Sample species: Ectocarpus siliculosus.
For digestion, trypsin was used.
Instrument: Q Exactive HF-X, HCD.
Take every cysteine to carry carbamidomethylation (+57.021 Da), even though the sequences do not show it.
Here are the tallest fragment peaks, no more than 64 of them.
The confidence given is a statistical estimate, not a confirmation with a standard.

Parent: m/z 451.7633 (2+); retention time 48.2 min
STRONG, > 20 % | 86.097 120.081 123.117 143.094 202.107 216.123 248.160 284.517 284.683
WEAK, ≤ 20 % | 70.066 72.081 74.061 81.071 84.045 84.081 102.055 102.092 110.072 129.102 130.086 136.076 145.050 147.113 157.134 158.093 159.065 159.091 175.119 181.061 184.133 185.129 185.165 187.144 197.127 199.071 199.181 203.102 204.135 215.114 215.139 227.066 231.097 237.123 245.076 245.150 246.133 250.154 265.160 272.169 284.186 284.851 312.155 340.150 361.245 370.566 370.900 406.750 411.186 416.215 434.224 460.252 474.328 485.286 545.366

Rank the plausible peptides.
EDLAIITK (almost certain, 99%)

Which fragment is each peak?
74.061: immonium T | 84.045: immonium E-H2O | 84.081: immonium K-NH3 | 86.097: immonium L/I | 102.055: a1 | 129.102: y1-H2O | 130.086: y1-NH3 | 147.113: y1 | 227.066: b2-H2O | 245.076: b2 | 248.160: y2 | 340.150: b3-H2O | 361.245: y3 | 411.186: b4-H2O | 474.328: y4 | 545.366: y5

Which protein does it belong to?
GOLD domain-containing protein (Esi_0149_0033, D7FKV3), residues 171 to 178.

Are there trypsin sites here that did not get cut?
It has none.

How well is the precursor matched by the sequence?
With a calculated m/z of 451.7633, the error comes to 0.0 ppm.